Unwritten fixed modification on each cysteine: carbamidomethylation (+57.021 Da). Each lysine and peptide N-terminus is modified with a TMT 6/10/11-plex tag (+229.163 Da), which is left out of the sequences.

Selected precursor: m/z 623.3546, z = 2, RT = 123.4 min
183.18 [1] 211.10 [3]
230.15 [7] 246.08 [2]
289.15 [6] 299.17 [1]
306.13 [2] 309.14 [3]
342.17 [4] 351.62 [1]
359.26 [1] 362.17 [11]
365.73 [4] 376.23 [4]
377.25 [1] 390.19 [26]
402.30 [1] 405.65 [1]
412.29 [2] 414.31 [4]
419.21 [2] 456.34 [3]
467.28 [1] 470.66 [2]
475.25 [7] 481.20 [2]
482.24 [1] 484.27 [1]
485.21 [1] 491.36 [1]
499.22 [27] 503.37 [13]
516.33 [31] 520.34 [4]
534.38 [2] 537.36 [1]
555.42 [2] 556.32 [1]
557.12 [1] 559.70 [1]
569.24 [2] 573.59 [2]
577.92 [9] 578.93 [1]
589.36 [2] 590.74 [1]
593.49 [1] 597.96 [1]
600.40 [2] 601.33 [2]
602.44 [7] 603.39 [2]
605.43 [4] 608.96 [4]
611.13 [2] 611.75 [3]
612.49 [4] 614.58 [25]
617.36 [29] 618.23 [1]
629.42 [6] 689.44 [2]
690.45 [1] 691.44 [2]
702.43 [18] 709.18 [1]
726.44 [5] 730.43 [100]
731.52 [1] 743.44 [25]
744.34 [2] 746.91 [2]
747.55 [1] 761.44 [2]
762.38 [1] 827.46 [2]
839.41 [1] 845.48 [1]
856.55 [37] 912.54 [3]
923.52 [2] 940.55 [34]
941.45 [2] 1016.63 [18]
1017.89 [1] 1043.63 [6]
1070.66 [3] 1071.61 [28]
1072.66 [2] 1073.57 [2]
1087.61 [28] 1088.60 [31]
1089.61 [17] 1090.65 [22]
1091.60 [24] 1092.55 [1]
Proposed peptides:
- CINIPLMR (99%)
Modifications: only the fixed ones
Calculated monoisotopic mass: 1244.6936 Da
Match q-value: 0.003
Measured neutral mass: 1244.695 Da
Specificity: one end was not made by the enzyme
Residues whose order the peaks leave open: none
Fragment ions:
y2-NH3 289.15
y2 306.13
a1 362.17
b1 390.19
a2 475.25
y4-NH3 499.22
b2 503.37
y4 516.33
a3 589.36
b3-NH3 600.40
prec-H2O^2 614.58
b3 617.36
b3 M+1 618.23
y5 629.42
a4 702.43
y6-NH3 726.44
b4 730.43
b4 M+1 731.52
y6 743.44
y6 M+1 744.34
b5 827.46
y7 856.55
a6 912.54
b6 940.55
b6 M+1 941.45
a7 1043.63
b7 1071.61
b7 M+1 1072.66

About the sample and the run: Taxon: Homo sapiens. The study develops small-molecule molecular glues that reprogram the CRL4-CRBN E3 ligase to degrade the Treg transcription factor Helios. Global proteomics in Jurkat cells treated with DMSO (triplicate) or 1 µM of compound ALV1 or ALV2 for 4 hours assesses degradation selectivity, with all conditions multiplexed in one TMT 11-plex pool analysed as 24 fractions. Experimental condition: run type: fraction series; strain: Jurkat; material: cells; health: T-cell acute lymphoblastic leukemia cell line; time: 4 hours; tmt channels: vehicle (DMSO) x3, ALV1 1 µM, ALV2 1 µM; fraction: 9. The digesting enzyme was trypsin. Acquired on Orbitrap Fusion Lumos with CID. Low-resolution MS/MS; allow 0.5 m/z on fragment masses.